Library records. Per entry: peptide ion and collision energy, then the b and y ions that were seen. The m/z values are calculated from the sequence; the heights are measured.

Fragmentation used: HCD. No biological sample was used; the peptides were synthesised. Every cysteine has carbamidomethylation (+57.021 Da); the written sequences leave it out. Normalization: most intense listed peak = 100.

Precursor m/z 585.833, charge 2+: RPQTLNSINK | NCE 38
1024.553/20.0 (b9);
1014.558/3.0 (y9);
910.510/35.0 (b8);
797.426/100.0 (b7);
710.394/41.0 (b6);
596.352/28.0 (b5);
575.315/2.0 (y5);
483.267/17.0 (b4);
461.272/4.0 (y4);
399.217/25.0 (b7++);
382.220/6.0 (b3);
374.240/5.0 (y3);
355.701/10.0 (b6++);
298.679/3.0 (b5++);
261.156/89.0 (y2);
254.161/10.0 (b2);
147.113/47.0 (y1)

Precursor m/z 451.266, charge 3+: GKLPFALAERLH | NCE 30
1053.584/2.0 (y9);
956.531/27.0 (y8);
809.463/61.0 (y7);
738.426/43.0 (y6);
727.450/2.0 (b7);
625.342/89.0 (y5);
614.366/19.0 (b6);
583.838/26.0 (y10++);
554.305/31.0 (y4);
543.329/10.0 (b5);
542.319/4.0 (b10++);
527.296/100.0 (y9++);
478.769/14.0 (y8++);
425.262/10.0 (y3);
405.235/9.0 (y7++);
396.261/5.0 (b4);
369.716/11.0 (y6++);
313.174/9.0 (y5++);
307.687/2.0 (b6++);
299.208/51.0 (b3);
269.161/4.0 (y2);
186.124/85.0 (b2);
156.077/32.0 (y1)

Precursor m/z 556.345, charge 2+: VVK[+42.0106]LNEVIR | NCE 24
1012.615/4.0 (y8);
937.572/3.0 (b8);
913.547/98.0 (y7);
824.488/4.0 (b7);
743.441/84.0 (y6);
725.419/4.0 (b6);
630.357/45.0 (y5);
596.377/2.0 (b5);
516.314/7.0 (y4);
506.811/43.0 (y8++);
482.334/9.0 (b4);
457.277/100.0 (y7++);
387.271/5.0 (y3);
369.250/57.0 (b3);
288.203/8.0 (y2);
199.144/34.0 (b2);
175.119/12.0 (y1)

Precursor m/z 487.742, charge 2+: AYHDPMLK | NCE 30
828.371/6.0 (b7);
740.376/30.0 (y6);
715.287/16.0 (b6);
603.317/19.0 (y5);
584.246/6.0 (b5);
488.290/100.0 (y4);
487.194/29.0 (b4);
452.223/14.0 (y7++);
372.167/10.0 (b3);
370.692/74.0 (y6++);
260.197/32.0 (y2);
235.108/6.0 (b2);
147.113/41.0 (y1)

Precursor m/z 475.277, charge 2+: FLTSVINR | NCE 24
802.478/8.0 (y7);
689.394/100.0 (y6);
588.346/18.0 (y5);
501.314/6.0 (y4);
401.743/1.0 (y7++);
362.207/6.0 (b3);
345.201/2.0 (y6++);
261.160/37.0 (b2)

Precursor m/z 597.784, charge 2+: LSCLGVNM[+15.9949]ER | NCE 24
1081.476/8.3 (y9);
994.444/14.6 (y8);
834.414/31.2 (y7);
721.330/100.0 (y6);
664.308/16.7 (y5);
630.328/6.2 (b6);
565.240/31.2 (y4);
541.242/14.6 (y9++);
531.260/4.2 (b5);
497.726/54.2 (y8++);
474.238/12.5 (b4);
451.197/4.2 (y3);
361.154/29.2 (b3);
201.123/10.4 (b2);
175.119/4.2 (y1)

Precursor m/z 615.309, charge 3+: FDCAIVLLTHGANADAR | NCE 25
1237.665/1.0 (y12);
1138.596/3.0 (y11);
1025.512/5.0 (y10);
912.428/9.0 (y9);
848.925/41.0 (y16++);
819.407/3.0 (b7);
811.381/10.0 (y8);
799.885/1.0 (b15++);
791.412/91.0 (y15++);
711.397/70.0 (y14++);
706.323/5.0 (b6);
675.878/83.0 (y13++);
674.322/17.0 (y7);
619.336/100.0 (y12++);
617.300/3.0 (y6);
607.254/13.0 (b5);
569.802/38.0 (y11++);
546.263/3.0 (y5);
513.260/19.0 (y10++);
494.170/19.0 (b4);
456.718/11.0 (y9++);
432.220/1.0 (y4);
423.133/28.0 (b3);
406.194/10.0 (y8++);
263.103/35.0 (b2);
246.156/45.0 (y2);
175.119/1.0 (y1)

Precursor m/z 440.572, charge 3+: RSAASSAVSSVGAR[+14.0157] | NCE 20
904.448/4.0 (b10);
817.416/4.0 (b9);
730.384/30.0 (b8);
689.394/14.0 (y7);
631.316/100.0 (b7);
590.326/95.0 (y6);
560.279/15.0 (b6);
503.294/37.0 (y5);
473.247/3.0 (b5);
416.262/24.0 (y4);
409.212/19.0 (b9++);
386.215/2.0 (b4);
365.696/34.0 (b8++);
345.201/5.0 (y7++);
317.193/49.0 (y3);
316.162/22.0 (b7++);
295.666/14.0 (y6++);
260.172/3.0 (y2);
252.150/4.0 (y5++);
189.135/3.0 (y1)

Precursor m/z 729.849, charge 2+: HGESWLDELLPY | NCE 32
1180.563/27.0 (b10);
1067.479/20.0 (b9);
954.395/11.0 (b8);
825.353/5.0 (b7);
710.326/4.0 (b6);
597.242/2.0 (b5);
477.701/1.0 (b8++);
392.218/3.0 (y3);
279.134/100.0 (y2);
182.081/2.0 (y1)

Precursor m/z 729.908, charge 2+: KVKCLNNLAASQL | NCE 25
1231.646/6.0 (y11);
1199.656/36.0 (b11);
1112.625/64.0 (b10);
1041.587/50.0 (b9);
970.550/33.0 (b8);
857.466/8.0 (b7);
830.437/5.0 (y8);
743.423/9.0 (b6);
664.361/100.0 (b12++);
629.380/11.0 (b5);
602.351/6.0 (y6);
600.332/29.0 (b11++);
556.816/31.0 (b10++);
521.297/17.0 (b9++);
516.296/4.0 (b4);
489.267/18.0 (y5);
485.779/5.0 (b8++);
418.230/18.0 (y4);
356.266/11.0 (b3);
347.193/43.0 (y3);
260.160/40.0 (y2);
228.171/12.0 (b2)

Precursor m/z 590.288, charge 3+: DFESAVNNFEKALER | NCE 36
1219.643/14.3 (y10);
1120.575/100.0 (y9);
1006.532/57.1 (y8);
892.489/66.7 (y7);
753.881/23.8 (y13++);
745.420/71.4 (y6);
689.360/57.1 (y12++);
645.844/33.3 (y11++);
616.378/61.9 (y5);
610.325/57.1 (y10++);
560.791/76.2 (y9++);
503.769/23.8 (y8++);
488.283/66.7 (y4);
446.748/9.5 (y7++);
417.246/33.3 (y3);
392.145/14.3 (b3);
304.162/14.3 (y2);
263.103/81.0 (b2);
175.119/38.1 (y1)

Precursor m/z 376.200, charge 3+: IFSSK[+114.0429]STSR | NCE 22
866.433/6.0 (y7);
779.401/12.0 (y6);
692.369/12.0 (y5);
507.254/84.0 (y8++);
450.231/87.0 (y4);
433.720/100.0 (y7++);
390.204/28.0 (y6++);
382.701/1.0 (b6++);
363.199/20.0 (y3);
348.192/3.0 (b3);
346.688/19.0 (y5++);
339.184/5.0 (b5++);
262.151/10.0 (y2);
261.160/32.0 (b2);
225.619/1.0 (y4++);
175.119/3.0 (y1)

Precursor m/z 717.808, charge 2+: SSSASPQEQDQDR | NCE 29
1173.513/9.0 (y10);
1102.476/28.0 (y9);
1015.444/100.0 (y8);
918.391/6.0 (y7);
790.333/11.0 (y6);
661.290/9.0 (y5);
630.776/2.0 (y11++);
551.742/19.0 (y9++);
533.231/4.0 (y4);
508.226/51.0 (y8++);
420.173/8.0 (b5);
418.204/7.0 (y3);
333.140/3.0 (b4);
262.103/3.0 (b3);
175.119/9.0 (y1);
175.071/3.0 (b2)